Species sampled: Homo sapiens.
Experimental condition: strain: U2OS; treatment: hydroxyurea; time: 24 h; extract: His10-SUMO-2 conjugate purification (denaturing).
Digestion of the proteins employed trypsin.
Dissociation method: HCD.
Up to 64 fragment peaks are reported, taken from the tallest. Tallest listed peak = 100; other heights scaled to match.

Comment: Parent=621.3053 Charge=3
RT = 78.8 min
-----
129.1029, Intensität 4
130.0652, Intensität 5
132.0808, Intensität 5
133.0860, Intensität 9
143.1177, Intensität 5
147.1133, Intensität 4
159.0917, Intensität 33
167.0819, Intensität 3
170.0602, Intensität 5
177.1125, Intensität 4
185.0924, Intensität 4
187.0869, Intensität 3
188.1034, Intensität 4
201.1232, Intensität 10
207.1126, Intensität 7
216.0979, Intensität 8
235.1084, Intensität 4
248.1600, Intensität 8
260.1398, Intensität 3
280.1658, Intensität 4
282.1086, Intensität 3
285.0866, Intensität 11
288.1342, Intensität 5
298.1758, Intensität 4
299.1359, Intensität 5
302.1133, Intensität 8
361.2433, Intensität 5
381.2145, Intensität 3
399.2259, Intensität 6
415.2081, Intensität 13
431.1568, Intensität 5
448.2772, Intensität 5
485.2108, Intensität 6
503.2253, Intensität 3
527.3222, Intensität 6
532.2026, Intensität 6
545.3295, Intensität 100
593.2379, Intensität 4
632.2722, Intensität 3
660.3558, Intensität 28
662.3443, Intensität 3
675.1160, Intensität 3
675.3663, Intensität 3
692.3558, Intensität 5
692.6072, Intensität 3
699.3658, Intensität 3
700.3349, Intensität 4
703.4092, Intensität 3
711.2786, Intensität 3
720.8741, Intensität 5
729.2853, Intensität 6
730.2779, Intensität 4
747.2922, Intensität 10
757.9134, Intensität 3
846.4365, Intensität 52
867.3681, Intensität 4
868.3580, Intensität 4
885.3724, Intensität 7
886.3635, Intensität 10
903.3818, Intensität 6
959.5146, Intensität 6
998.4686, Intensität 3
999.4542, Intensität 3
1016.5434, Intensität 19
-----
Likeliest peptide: NTTWEDVGLWDPSLTK
Probability: 0.99
Modifications: none
Elemental formula: C84H124N20O28
Calculated monoisotopic mass: 1860.8894 Da
Intensity explained: 79%
Species: Homo sapiens
Neutral mass: 1860.894 Da
Residues the ladder does not order: N1-T2, T3-W4
Fragment annotation:
545.3295 → y5
846.4365 → y7
159.0917 → W immonium
660.3558 → y6
1016.5434 → y9
415.2081 → y7-NH3++
886.3635 → b8-NH3
747.2922 → b6
201.1232 → internal-SL
216.0979 → b2
248.1600 → y2
302.1133 → internal-WD
885.3724 → b8-H2O
532.2026 → internal-TWED
527.3222 → y5-H2O
485.2108 → b4-H2O
903.3818 → b8
729.2853 → b6-H2O
959.5146 → y8
399.2259 → internal-PSLT
448.2772 → y4
361.2433 → y3
431.1568 → internal-WED
299.1359 → b3-H2O
288.1342 → internal-TW
185.0924 → internal-PS
147.1133 → y1
730.2779 → b6-NH3
129.1029 → y1-H2O
280.1658 → internal-PSL-H2O
188.1034 → a2
298.1758 → internal-PSL
260.1398 → internal-TW-CO
999.4542 → b9-NH3
167.0819 → internal-PS-H2O
503.2253 → b4
632.2722 → b5
998.4686 → b9-H2O